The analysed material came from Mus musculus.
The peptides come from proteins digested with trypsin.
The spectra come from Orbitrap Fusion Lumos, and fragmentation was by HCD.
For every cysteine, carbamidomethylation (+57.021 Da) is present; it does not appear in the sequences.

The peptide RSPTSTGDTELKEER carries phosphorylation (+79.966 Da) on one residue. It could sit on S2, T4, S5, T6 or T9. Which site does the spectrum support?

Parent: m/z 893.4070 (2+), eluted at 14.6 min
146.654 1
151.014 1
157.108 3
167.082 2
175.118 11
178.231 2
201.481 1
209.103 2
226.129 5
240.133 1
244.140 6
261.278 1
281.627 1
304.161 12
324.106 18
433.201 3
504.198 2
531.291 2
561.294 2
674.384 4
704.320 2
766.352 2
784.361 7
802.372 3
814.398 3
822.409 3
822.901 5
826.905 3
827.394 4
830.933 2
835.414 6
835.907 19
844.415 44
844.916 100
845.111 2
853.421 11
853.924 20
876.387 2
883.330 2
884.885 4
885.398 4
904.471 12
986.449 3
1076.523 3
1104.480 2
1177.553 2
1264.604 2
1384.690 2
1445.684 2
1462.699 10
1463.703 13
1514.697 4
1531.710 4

The modification lies on S2, hence RS[Phospho]PTSTGDTELKEER. Localization to S2 is in line with b2 at 324.106 and y13 at 1462.699; localization to T4 is not. The fragment evidence, b2 at 324.106, y11 at 1264.604 and y13 at 1462.699, agrees with S2 but not with S5. S2 accounts for b2 at 324.106, y10 at 1177.553 and y13 at 1462.699, which T6 cannot do.

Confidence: almost certain
Fragment ions: y1 (175.118), y2 (304.161), y3 (433.201), y4 (561.294), y5 (674.384), y7 (904.471), y9 (1076.523), y10 (1177.553), y11 (1264.604), y13 (1462.699), b2 (324.106), y1-H2O (157.108), y13-NH3 (1445.684), y14-H3PO4 (1531.710), y14-H3PO4²⁺ (766.352), b2-H3PO4 (226.129), b4-H2O (504.198), b8-H3PO4 (784.361), b9-H3PO4 (885.398), b13-H3PO4 (1384.690), parent-H3PO4²⁺ (844.415), parent-NH3²⁺ (884.885), y13 13C (1463.703)